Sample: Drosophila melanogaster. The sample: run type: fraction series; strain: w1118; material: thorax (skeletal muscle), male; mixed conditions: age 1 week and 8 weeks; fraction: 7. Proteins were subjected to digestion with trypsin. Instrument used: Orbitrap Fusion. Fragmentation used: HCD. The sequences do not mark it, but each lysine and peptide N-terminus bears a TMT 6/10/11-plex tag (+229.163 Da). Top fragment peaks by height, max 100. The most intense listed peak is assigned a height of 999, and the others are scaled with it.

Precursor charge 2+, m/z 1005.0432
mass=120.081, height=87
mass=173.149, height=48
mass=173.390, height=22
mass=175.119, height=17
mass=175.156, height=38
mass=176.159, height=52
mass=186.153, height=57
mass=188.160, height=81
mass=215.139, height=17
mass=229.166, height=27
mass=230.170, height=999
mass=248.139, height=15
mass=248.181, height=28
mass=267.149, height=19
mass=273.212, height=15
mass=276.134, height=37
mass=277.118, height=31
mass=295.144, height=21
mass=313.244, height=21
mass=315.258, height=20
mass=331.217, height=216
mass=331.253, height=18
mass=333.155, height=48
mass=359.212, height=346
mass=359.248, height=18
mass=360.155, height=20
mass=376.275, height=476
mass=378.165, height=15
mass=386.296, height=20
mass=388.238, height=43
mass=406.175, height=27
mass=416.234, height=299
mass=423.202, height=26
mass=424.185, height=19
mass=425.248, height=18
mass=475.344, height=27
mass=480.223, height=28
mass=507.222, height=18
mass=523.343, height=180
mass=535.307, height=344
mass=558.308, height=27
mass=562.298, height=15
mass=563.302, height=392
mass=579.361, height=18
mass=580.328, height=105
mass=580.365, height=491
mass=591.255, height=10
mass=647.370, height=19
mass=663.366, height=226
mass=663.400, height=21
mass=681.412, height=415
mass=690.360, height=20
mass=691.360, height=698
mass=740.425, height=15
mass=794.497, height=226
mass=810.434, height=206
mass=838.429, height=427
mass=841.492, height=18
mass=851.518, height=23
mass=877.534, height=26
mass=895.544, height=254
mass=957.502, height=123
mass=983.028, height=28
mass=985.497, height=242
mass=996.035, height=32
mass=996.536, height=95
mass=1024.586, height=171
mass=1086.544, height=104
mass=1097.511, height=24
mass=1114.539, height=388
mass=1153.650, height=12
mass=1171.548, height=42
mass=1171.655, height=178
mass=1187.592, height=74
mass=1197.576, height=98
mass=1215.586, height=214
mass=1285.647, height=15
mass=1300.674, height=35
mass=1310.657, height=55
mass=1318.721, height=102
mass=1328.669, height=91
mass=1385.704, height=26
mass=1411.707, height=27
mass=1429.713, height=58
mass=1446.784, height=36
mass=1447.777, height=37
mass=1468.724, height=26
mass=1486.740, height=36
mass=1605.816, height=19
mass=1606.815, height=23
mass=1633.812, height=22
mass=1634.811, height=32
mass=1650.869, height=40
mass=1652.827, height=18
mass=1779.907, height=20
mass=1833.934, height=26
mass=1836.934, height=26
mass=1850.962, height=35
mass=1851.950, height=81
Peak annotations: tag ion (230.17) | b4 (691.36) | y3 (580.37) | y1 (376.28) | b5 (838.43) | y4 (681.41) | b3 (563.30) | b7 (1114.54) | b1 (359.21) | a3 (535.31) | b2 (416.23) | y6 (895.54) | b6 (985.50) | a4 (663.37) | y5 (794.50) | a1 (331.22) | b8 (1215.59) | a5 (810.43) | y2 (523.34) | y8 (1171.66) | y7 (1024.59) | a6 (957.50) | a7 (1086.54) | y9 (1318.72) | b8-H2O (1197.58) | precursor-NH3++ (996.54) | b9 (1328.67) | F immonium (120.08) | a8 (1187.59) | b10 (1429.71) | b9-H2O (1310.66) | int. GFQ (333.16) | a2 (388.24) | y12 (1650.87) | y10 13C (1447.78) | int. FQ (276.13) | b11 (1486.74) | y10 (1446.78) | a9 (1300.67) | precursor-H2O++ (996.04) | b12 13C (1634.81) | int. FE (277.12) | int. GFQF (480.22) | int. FFE-H2O (406.18) | b10-H2O (1411.71) | int. FQF (423.20) | y6-H2O (877.53) | b11-H2O (1468.72) | b7-NH3 (1097.51) | a12 13C (1606.82) | b12 (1633.81) | int. FF (295.14) | y4-H2O (663.40) | int. FET-H2O (360.16) | int. FF-CO (267.15) | a12 (1605.82) | int. FFE (424.19) | y1-NH3 (359.25) | int. TL (215.14) | int. FQ-CO (248.14) | int. FET (378.17) | y8-H2O (1153.65)
Best candidate: EGFQFFETLTGFK [high]
Modified residues: only the fixed ones
Chemical formula: C91[13C]8H143N17[15N]2O25
Precursor error: +0.3 ppm
Protein's organism: Drosophila melanogaster
Order not shown by the fragments: none